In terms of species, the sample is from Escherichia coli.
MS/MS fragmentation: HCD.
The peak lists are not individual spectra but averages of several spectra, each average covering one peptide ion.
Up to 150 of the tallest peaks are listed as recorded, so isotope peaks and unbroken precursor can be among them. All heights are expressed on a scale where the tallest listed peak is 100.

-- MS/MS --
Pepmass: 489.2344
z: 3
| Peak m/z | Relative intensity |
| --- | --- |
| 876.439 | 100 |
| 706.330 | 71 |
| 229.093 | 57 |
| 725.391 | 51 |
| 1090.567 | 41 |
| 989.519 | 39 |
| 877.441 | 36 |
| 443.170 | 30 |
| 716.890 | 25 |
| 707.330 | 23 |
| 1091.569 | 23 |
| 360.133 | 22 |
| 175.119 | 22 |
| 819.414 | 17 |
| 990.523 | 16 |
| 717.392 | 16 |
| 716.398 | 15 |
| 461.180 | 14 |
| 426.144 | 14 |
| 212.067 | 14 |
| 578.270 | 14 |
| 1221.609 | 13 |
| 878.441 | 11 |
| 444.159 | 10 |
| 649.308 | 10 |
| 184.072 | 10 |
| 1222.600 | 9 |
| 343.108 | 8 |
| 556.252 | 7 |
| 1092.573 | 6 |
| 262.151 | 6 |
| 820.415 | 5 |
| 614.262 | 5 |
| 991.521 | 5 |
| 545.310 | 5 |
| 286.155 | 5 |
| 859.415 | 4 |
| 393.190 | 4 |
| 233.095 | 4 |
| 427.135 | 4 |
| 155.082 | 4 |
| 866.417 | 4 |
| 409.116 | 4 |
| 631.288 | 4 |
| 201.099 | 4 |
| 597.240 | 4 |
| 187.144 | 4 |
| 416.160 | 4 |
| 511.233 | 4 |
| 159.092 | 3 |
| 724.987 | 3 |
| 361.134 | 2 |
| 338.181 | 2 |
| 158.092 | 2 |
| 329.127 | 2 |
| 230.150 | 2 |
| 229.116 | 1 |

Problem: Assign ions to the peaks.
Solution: y1 at 175.119, y2 at 262.151, y3 at 393.190, y5 at 578.270, y6 at 649.308, y7 at 706.330, y8 at 819.414, y9 at 876.439, y10 at 989.519, y11 at 1090.567, b2 at 229.093, y1-NH3 at 158.092, y9-NH3 at 859.415, b2-NH3 at 212.067, a2 at 201.099, y7 13C at 707.330, y8 13C at 820.415, y9 13C at 877.441, y9 13C2 at 878.441, y10 13C at 990.523, y10 13C2 at 991.521, y11 13C at 1091.569, y11 13C2 at 1092.573

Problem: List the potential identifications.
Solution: NNM(+15.99)TIGIGAGQMSR
Probability correct: 99%

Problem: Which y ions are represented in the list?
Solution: y1, y2, y3, y5, y6, y7, y8, y9, y10 and y11.

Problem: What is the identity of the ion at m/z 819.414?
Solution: m/z 819.414 corresponds to y8, i.e. the last 8 residues (IGAGQMSR), charge 1+.

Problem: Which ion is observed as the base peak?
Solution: m/z 876.439 is identified as y9, representing the last 9 residues (GIGAGQMSR), charge 1+.